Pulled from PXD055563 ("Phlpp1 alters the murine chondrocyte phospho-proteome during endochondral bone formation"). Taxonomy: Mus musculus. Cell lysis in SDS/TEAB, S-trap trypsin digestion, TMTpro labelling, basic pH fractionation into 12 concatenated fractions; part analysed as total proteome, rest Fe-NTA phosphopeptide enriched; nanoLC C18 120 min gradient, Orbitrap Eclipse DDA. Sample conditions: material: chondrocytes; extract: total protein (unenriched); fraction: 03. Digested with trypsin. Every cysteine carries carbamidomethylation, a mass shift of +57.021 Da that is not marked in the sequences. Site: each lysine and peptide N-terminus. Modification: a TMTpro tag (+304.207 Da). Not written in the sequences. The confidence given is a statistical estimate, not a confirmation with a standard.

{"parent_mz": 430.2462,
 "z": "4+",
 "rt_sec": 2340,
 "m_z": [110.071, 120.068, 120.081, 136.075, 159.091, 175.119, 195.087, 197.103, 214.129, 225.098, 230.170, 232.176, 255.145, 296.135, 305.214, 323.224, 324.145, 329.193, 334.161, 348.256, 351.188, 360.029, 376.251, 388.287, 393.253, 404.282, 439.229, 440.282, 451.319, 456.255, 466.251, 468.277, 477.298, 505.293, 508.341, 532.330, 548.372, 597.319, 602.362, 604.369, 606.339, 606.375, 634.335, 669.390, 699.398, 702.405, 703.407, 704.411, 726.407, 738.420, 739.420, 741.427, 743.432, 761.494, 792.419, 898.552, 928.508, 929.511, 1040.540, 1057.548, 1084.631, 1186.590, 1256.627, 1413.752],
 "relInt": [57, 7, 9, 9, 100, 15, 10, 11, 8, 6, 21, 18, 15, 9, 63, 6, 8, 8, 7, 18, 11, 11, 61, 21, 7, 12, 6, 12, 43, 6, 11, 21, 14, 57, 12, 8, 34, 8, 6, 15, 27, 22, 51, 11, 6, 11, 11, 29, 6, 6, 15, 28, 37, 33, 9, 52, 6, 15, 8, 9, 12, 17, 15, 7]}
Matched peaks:
mz,ion
451.319,y1 +K
548.372,y2 +P
761.494,y4 +GR
898.552,y5 +H
1084.631,y6 +W
376.251,b1 +A
505.293,b2 +E
634.335,b3 +E
348.256,a1
477.298,a2
606.339,a3
195.087,internal HG
214.129,internal GR
324.145,internal WH
351.188,internal HGR
110.071,immonium H
159.091,immonium W
305.214,whole tag
First choice: AEEWHGRPK
How sure: very high, 99%
Modifications: only the fixed ones; Chemical formula: C65[13C]14H122N18[15N]4O20; Mass error: +0.0 ppm; Explained intensity: 54%; Backbone bonds with an ion: 7 of 8; Neutral mass: 1716.956 Da